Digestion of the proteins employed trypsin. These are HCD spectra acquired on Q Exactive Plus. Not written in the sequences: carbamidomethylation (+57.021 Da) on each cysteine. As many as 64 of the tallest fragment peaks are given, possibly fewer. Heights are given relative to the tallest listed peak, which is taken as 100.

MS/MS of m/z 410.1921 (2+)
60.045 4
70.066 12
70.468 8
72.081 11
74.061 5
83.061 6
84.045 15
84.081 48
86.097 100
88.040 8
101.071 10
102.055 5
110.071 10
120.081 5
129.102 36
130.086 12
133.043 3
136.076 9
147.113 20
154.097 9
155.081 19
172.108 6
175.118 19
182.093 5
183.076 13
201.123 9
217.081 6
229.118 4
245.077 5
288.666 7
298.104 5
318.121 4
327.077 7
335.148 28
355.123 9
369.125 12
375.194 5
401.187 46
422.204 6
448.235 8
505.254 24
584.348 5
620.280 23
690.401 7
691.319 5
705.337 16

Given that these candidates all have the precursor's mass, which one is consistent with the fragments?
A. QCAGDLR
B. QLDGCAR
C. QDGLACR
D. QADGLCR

D, sequence QADGLCR. b and y ion matches: 2 for A, 2 for B, 3 for C and 6 for D.

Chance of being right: 99%
Peaks accounted for: 84.045 is Q-NH3 immonium | 86.097 is L/I immonium | 88.040 is D immonium | 101.071 is a1 | 133.043 is C(cam) immonium | 172.108 is a2 | 175.118 is y1 | 182.093 is b2-H2O | 183.076 is b2-NH3 | 298.104 is b3-NH3 | 318.121 is y2-NH3 | 335.148 is y2 | 355.123 is b4-NH3 | 401.187 is parent-H2O²⁺ | 448.235 is y3 | 505.254 is y4 | 620.280 is y5 | 691.319 is y6